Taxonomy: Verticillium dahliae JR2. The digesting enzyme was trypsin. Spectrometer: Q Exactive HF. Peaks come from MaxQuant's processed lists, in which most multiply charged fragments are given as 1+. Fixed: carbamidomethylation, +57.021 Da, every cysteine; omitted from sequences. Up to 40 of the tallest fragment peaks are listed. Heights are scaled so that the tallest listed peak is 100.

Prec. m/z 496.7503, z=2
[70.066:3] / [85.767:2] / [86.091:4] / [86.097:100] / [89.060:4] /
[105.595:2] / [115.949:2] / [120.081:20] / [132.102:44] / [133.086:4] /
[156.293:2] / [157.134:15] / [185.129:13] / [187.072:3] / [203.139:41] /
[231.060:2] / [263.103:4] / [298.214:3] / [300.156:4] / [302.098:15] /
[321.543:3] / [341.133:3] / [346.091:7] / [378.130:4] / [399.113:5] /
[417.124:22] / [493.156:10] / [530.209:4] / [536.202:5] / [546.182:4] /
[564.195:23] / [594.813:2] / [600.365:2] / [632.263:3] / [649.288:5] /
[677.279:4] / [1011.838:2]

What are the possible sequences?
FDDDAIIAL
How sure: confident

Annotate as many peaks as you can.
imm. L/I 86.097
imm. F 120.081
y(1) 132.102
y(2)-H2O 185.129
int. DA 187.072
y(2) 203.139
int. DD 231.060
b(2) 263.103
y(3)-H2O 298.214
int. DAI 300.156
int. DDA 302.098
int. DDD 346.091
b(3) 378.130
int. DDDA 417.124
b(4) 493.156
a(5) 536.202
b(5)-H2O 546.182
b(5) 564.195
a(6) 649.288
b(6) 677.279

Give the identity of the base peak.
m/z: 86.097 | Ion: imm. L/I | Description: the immonium ion of leucine or isoleucine

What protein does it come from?
Protein-serine/threonine kinase (BJF96_g2473, A0AA44WN22), residues 45 to 53 (not unique: other genes encoding it, 1).

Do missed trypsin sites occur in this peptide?
None.

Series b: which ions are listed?
b2, b3, b4, b5 and b6.